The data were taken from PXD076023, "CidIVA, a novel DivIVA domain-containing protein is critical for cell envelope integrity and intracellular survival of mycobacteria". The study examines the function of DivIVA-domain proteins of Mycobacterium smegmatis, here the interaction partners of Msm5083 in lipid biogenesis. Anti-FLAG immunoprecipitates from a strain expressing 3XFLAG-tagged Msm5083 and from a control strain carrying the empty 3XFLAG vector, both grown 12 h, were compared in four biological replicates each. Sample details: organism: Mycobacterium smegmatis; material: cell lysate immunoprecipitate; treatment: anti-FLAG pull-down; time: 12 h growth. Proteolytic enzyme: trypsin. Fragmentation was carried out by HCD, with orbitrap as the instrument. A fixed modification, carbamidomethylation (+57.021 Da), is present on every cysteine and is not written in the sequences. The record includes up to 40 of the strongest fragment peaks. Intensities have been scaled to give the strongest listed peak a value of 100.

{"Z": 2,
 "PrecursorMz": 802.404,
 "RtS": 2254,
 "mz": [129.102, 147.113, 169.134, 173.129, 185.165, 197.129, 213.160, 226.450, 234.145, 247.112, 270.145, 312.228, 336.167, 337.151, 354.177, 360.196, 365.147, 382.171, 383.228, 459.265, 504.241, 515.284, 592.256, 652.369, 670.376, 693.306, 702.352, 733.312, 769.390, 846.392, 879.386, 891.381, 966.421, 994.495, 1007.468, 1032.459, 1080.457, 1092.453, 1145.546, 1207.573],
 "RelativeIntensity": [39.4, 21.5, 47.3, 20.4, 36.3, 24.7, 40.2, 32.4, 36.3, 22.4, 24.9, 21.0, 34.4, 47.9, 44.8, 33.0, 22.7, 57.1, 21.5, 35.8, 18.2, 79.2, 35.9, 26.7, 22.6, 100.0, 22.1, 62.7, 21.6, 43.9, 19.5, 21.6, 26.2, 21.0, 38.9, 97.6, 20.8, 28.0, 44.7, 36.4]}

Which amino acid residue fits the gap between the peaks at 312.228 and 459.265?
The match is methionine (M) with oxidation: gap 147.037, residue mass 147.035.

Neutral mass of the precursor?
1602.793 Da, the result of (m/z minus 1.00728) times 2.

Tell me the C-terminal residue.
The residue is arginine (R).

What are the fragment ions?
  504.241 y4
  733.312 y7
  846.392 y8
  1032.459 y10
  1145.546 y11
  213.160 b2
  312.228 b3
  459.265 b4
  185.165 a2
  360.196 IVM[+15.9949] internal

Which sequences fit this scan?
VIVM[+15.9949]IGEIGGDAEER
Confidence: high, 99%

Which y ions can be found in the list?
y4, y7, y8, y10 and y11.

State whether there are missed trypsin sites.
Zero.

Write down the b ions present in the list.
b2, b3 and b4.

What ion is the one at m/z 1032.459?
The ion y10 gives the peak at m/z 1032.459; it corresponds to the last 10 residues (GEIGGDAEER), charge 1+.